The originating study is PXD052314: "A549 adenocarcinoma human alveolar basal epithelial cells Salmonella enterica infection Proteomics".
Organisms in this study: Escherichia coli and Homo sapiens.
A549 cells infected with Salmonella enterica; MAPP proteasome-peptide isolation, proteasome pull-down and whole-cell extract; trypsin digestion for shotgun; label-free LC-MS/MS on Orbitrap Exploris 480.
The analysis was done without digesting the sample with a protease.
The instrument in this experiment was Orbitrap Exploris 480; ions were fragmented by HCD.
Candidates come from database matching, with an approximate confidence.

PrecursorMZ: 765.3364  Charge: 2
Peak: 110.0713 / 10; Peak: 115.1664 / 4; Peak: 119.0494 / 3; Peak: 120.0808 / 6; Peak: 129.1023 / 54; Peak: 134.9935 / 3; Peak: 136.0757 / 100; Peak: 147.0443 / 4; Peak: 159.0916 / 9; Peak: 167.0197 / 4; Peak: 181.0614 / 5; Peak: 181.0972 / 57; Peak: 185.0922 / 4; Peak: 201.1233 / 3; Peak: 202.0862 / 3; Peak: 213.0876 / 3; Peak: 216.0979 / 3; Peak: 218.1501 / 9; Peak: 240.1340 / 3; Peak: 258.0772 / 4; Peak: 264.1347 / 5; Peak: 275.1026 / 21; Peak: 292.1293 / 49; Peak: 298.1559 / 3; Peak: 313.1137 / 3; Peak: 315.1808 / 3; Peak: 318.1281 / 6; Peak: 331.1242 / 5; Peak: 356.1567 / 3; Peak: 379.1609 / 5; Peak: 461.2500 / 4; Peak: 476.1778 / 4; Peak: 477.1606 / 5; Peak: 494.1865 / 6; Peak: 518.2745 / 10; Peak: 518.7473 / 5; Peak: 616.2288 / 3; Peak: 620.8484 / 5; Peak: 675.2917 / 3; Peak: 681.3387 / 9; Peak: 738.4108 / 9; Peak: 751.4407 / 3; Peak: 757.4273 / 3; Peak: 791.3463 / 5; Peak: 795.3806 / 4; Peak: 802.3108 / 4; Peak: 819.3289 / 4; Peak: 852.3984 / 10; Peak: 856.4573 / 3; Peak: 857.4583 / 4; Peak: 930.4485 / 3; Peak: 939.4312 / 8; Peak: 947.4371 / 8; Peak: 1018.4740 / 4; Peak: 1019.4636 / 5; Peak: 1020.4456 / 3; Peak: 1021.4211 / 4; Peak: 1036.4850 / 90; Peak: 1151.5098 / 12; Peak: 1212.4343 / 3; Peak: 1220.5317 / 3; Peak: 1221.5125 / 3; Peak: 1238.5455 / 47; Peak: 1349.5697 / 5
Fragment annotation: 218.1501 y2 +KA, 461.2500 y4 +GW, 518.2745 y5 +G, 681.3387 y6 +Y, 795.3806 y7 +N, 852.3984 y8 +G, 939.4312 y9 +S, 1036.4850 y10 +P, 518.7473 y10++, 1151.5098 y11 +D, 1238.5455 y12 +S, 292.1293 b2 +YQ, 379.1609 b3 +S, 494.1865 b4 +D, 201.1233 y2-NH3, 1018.4740 y10-H2O, 1019.4636 y10-NH3, 1220.5317 y12-H2O, 1221.5125 y12-NH3, 1349.5697 y13-NH3, 675.2917 y13-NH3++, 275.1026 b2-NH3, 476.1778 b4-H2O, 477.1606 b4-NH3, 264.1347 a2, 185.0922 internal PS, 213.0876 internal DP, 216.0979 internal QS, 313.1137 internal QSD-H2O, 315.1808 internal WK, 331.1242 internal QSD, 356.1567 internal PSGN, 136.0757 Imm-Y, 159.0916 Imm-W
Best hit: YQSDPSGNYGGWKA
Reliability: near certain
Next best: -
Modifications: none; Calculated monoisotopic mass: 1528.6583 Da; Intensity explained: 67%; Bonds covered: 10 of 13; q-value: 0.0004; From protein: Proteasome subunit alpha type-4 (PSMA4, P25789); Taxon: Homo sapiens; Order taken from the database: Y1-Q2, G11-W12, K13-A14